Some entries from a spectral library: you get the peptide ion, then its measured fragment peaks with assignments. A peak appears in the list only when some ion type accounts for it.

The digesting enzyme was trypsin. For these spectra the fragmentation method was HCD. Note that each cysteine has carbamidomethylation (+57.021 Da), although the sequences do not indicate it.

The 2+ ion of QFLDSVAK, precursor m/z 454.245
147.1125   7959 y1
200.1394   1988 y2-H2O
201.1228   556 y2-NH3
218.1510   7901 y2
248.1390   2221 a2
258.1225   2390 b2-H2O
259.1064   1075 b2-NH3
276.1335   312 b2
284.1240   1722 internal DSV-H2O
298.1389   1070 internal LDS-H2O
302.1350   646 internal DSV
316.1471   1003 internal LDS
316.6842   427 y6^2
317.2160   1017 y3
371.2075   587 b3-H2O
373.1719   1060 internal DSVA
404.2492   5549 y4
445.2462   3692 precursor-H2O^2
486.2325   3085 b4-H2O
501.2656   1575 y5-H2O
519.2761   10000 y5
573.2646   3149 b5-H2O
614.3551   378 y6-H2O
632.3604   6873 y6
672.3292   1134 b6-H2O
743.3719   1579 b7-H2O
779.4309   995 y7
Match confidence: 90%

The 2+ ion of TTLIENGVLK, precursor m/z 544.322
147.1128   1292 y1
157.0971   1929 internal GV
175.1075   5405 a2
185.0918   4282 b2-H2O
187.1439   1610 internal TL-CO
197.1283   154 internal TL-H2O
199.1802   2017 internal LI-CO
203.1024   4580 b2
215.1388   786 internal TL
227.1754   1031 internal LI
244.0931   149 internal EN
260.1967   2396 y2
270.1814   297 internal GVL
271.1391   405 internal NGV
283.1014   189 internal ENG-H2O
298.1757   4529 b3-H2O
301.1144   793 internal ENG
316.1875   859 b3
357.1750   181 internal IEN
384.2249   279 internal NGVL
400.1823   803 internal ENGV
414.1969   717 internal IENG
416.2860   866 y4
530.3284   2588 y5
641.3629   1125 y6-H2O
659.3716   8232 y6
772.4556   10000 y7
885.5397   7393 y8
Match confidence: 99%

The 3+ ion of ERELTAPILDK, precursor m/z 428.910
141.1018   137 internal AP-CO
145.0966   200 internal TA-CO
147.1126   3528 y1
169.0964   283 internal AP
173.0916   186 internal TA
183.1490   6260 internal PI-CO
187.1450   178 internal LT-CO
197.1281   188 internal LT-H2O
199.1801   474 internal IL-CO
201.1230   234 internal LD-CO
211.1436   4956 internal PI
215.1384   232 internal LT
227.1748   248 internal IL
229.1168   246 internal LD
244.1293   772 y2-H2O
245.1124   226 y2-NH3
262.1390   6084 y2
268.1407   562 b2-H2O
269.1229   1229 b2-NH3
282.1796   215 internal API
286.1501   1140 b2
293.1833   8525 y5^2
306.1616   969 b5-H2O^2
315.1672   230 b5^2
324.2270   1440 internal PIL
341.6773   163 b6-H2O^2
342.2021   202 internal ILD
350.6844   139 b6^2
357.2126   162 y3-H2O
375.2230   9199 y3
387.1983   1143 a3
397.1819   1704 b3-H2O
415.1924   3420 b3
439.2539   3247 internal PILD
488.3067   4189 y4
500.2822   1957 a4
510.2703   680 b4-H2O
528.2778   3589 b4
567.3505   295 y5-H2O
585.3648   10000 y5
601.3281   1683 a5
611.3135   9810 b5-H2O
629.3245   5811 b5
672.3646   4861 a6
682.3484   1553 b6-H2O
700.3607   5806 b6
Match confidence: 99%

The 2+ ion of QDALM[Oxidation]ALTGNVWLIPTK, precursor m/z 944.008
147.1128   1276 y1
159.0917   1192 immonium W
171.1128   532 internal PT-CO
199.1075   570 internal PT
216.0983   258 a2
219.0793   540 internal M[Oxidation]A
226.0819   232 b2-H2O
230.1506   227 y2-H2O
244.0928   1346 b2
248.1601   1152 y2
261.1264   239 internal LM[Oxidation]
297.1188   443 b3-H2O
298.1043   455 b3-NH3
315.1298   2174 b3
327.2014   850 y3-H2O
332.1644   734 internal ALM[Oxidation]
345.2130   10000 y3
410.2037   448 b4-H2O
411.1870   1490 b4-NH3
428.2162   733 b4
458.2975   1499 y4
557.2363   199 b5-H2O
558.2215   2080 b5-NH3
571.3827   471 y5
575.2457   245 b5
582.2886   166 b6-CH4SO
629.2619   830 b6-NH3
646.2871   198 b6
757.4553   845 y6
759.3692   163 b7
860.4202   408 b8
1013.4675   468 b10-H2O
1027.5953   863 y9
1112.5503   581 b11-H2O
1113.5295   1115 b11-NH3
1128.6426   1801 y10
1241.7239   676 y11
1298.6171   173 b12-H2O
1299.6173   184 b12-H2O+i
1312.7634   1144 y12
1459.7964   491 y13
1460.7998   508 y13+i
Match confidence: 99%

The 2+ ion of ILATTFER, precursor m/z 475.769
157.1328   134 internal LA-CO
175.1187   1273 y1
185.1287   168 internal LA
199.1799   5312 a2
227.1745   2109 b2
249.1221   198 internal TF
277.1188   139 internal FE
287.1336   242 y2-NH3
298.2138   147 b3
304.1607   157 y2
434.2044   258 y3-NH3
451.2290   247 y3
535.2546   162 y4-NH3
552.2789   823 y4
653.3212   2539 y5
706.3492   847 y6-H2O
724.3597   10000 y6
819.4384   396 y7-H2O
837.4431   2783 y7
Match confidence: 99%

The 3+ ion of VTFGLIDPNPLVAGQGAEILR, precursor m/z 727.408
143.1176   294 internal GL-CO
158.0923   180 y1-NH3
171.1127   442 internal GL
173.1283   816 a2
175.1192   1613 y1
183.1129   722 b2-H2O
183.1495   1460 internal PL-CO
186.0873   327 internal GQ
199.1803   366 internal LI-CO
201.0858   166 internal AE
201.1230   1331 b2
205.0973   219 internal FG
211.1441   1070 internal PL
212.1026   2081 internal PN
227.1745   197 internal LI
229.1187   350 internal ID
258.1092   336 internal GAE
288.2025   837 y2
306.1452   291 internal TFG
309.1570   182 internal PNP
310.2115   284 internal PLV
318.1812   779 internal FGL
327.1306   875 internal DPN
384.7199   241 y7-H2O^2
399.2242   251 internal GLID
401.2876   916 y3
405.2128   1223 b4
419.2315   316 internal TFGL
422.2408   429 y8^2
490.3029   294 a5
500.2888   783 b5-H2O
518.2992   1426 b5
521.3095   296 internal PNPLV
530.3293   359 y4
601.3660   1056 y5
612.3561   812 y12^2
613.3762   299 b6-H2O
631.3815   1346 b6
658.3880   4443 y6
746.4089   2067 b7
786.4514   1777 y7
826.4456   259 y8-NH3
843.4686   8867 b8
914.5043   10000 y9
929.5121   332 a9
939.4912   319 b9-H2O
957.5029   7520 b9
996.5438   404 y10-NH3
1013.5732   6592 y10
1054.5636   323 b10
1223.7101   1405 y12
Match confidence: 99%